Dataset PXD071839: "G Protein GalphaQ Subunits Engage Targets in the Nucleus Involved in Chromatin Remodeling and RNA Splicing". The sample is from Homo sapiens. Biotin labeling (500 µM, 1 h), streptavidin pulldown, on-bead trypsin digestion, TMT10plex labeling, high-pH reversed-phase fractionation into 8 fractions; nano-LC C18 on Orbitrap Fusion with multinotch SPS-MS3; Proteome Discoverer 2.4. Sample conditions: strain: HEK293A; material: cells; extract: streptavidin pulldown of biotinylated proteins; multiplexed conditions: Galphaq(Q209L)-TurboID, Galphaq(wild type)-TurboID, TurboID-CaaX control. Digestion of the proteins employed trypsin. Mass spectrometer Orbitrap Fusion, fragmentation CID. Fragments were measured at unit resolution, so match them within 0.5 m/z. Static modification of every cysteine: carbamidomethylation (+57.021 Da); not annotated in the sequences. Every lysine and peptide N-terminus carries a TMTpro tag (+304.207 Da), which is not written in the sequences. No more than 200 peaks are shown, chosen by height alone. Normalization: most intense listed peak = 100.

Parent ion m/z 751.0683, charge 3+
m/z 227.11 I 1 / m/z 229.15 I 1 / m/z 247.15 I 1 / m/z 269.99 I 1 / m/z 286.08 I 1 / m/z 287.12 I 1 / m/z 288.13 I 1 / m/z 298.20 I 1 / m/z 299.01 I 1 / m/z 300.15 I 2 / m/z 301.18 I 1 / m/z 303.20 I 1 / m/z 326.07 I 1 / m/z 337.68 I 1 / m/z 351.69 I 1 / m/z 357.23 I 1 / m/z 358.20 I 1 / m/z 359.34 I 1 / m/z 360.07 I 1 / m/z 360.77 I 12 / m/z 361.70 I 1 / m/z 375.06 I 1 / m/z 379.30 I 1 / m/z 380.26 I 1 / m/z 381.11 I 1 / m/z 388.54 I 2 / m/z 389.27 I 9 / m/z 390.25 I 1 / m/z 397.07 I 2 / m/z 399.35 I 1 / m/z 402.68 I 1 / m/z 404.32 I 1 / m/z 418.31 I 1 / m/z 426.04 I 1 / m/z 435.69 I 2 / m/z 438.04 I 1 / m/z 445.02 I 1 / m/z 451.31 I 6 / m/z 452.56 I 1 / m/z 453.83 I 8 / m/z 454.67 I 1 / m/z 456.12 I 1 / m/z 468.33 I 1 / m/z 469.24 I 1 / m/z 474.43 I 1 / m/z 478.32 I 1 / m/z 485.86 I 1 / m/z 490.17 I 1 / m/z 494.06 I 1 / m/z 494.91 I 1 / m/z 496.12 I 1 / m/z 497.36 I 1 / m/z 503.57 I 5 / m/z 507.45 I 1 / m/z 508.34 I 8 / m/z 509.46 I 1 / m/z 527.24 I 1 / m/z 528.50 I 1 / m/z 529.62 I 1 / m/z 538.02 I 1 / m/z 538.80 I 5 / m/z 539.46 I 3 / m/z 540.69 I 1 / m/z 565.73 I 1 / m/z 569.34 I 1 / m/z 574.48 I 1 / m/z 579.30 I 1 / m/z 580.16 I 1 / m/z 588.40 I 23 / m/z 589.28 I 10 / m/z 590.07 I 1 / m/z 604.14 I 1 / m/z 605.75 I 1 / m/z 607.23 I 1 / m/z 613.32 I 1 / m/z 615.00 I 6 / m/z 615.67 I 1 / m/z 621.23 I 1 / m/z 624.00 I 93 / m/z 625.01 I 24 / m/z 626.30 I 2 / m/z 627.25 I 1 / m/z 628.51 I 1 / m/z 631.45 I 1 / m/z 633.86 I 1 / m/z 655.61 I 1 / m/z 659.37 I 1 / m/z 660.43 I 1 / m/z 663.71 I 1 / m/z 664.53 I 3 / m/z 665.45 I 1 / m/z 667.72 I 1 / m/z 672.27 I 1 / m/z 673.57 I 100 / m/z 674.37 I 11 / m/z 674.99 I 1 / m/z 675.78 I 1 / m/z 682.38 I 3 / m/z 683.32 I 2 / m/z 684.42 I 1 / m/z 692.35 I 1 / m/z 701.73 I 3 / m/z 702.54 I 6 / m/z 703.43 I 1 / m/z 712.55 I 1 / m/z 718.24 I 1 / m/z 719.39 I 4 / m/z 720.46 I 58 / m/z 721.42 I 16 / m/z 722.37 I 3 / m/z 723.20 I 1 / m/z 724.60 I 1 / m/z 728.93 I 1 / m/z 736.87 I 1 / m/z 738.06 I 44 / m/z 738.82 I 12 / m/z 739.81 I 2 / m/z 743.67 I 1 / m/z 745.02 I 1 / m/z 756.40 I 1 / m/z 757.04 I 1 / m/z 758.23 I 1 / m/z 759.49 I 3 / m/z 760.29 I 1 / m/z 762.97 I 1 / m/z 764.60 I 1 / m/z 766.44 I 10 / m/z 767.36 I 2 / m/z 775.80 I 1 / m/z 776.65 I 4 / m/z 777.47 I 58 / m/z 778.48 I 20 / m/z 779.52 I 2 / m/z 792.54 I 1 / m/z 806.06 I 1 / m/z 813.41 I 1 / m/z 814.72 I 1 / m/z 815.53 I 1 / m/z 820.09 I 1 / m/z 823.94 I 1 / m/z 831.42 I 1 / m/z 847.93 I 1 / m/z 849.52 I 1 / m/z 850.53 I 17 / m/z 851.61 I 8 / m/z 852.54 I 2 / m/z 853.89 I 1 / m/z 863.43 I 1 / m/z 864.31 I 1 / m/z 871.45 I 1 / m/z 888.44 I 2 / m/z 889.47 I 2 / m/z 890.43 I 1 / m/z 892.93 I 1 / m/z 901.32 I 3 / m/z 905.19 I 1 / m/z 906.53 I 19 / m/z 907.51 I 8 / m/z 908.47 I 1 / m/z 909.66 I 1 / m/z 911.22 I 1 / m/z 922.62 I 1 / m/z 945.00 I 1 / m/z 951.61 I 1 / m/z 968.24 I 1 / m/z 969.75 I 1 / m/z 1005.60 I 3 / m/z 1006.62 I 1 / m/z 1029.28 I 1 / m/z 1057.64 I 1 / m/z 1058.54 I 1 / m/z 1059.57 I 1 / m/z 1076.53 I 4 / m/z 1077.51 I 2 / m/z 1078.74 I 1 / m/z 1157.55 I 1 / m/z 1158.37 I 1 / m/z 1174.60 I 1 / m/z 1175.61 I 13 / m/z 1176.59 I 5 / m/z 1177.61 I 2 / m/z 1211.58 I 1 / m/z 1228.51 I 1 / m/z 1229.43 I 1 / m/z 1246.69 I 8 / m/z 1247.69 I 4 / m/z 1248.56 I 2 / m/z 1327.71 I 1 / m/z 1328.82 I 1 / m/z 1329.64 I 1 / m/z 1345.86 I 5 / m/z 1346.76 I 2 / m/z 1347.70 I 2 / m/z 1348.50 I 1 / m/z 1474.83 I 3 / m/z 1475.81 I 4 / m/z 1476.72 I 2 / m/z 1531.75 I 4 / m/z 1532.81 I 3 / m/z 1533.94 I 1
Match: LDADMPEVAVEGPN(deam)GK
Confidence in the match: 95%
Mods: deamidation on N14
Elemental formula: C85[13C]14H161N19[15N]4O33S
Theoretical neutral mass: 2250.1699 Da
Explained intensity: 74%
Backbone bonds with an ion: 8 of 15
Source protein: Neuroblast differentiation-associated protein AHNAK (AHNAK, Q09666)
Location: 2353-2368
Species: Homo sapiens
Peak identities: 451.31 [y1], 508.34 [y2], 720.46 [y4], 360.77 [y4^2], 777.47 [y5], 389.27 [y5^2], 906.53 [y6], 453.83 [y6^2], 1005.60 [y7], 719.39 [b4], 850.53 [b5], 1246.69 [b9], 624.00 [b9^2], 1345.86 [b10], 673.57 [b10^2], 1474.83 [b11], 738.06 [b11^2], 1531.75 [b12], 766.44 [b12^2], 759.49 [y5-H2O], 615.00 [b9-H2O^2], 664.53 [b10-H2O^2], 588.40 [y9^2 or b8^2], 1175.61 [b8 or y9], 509.46 [y2 M+1], 721.42 [y4 M+1], 778.48 [y5 M+1], 851.61 [b5 M+1], 907.51 [y6 M+1], 1006.62 [y7 M+1], 1247.69 [b9 M+1], 1346.76 [b10 M+1]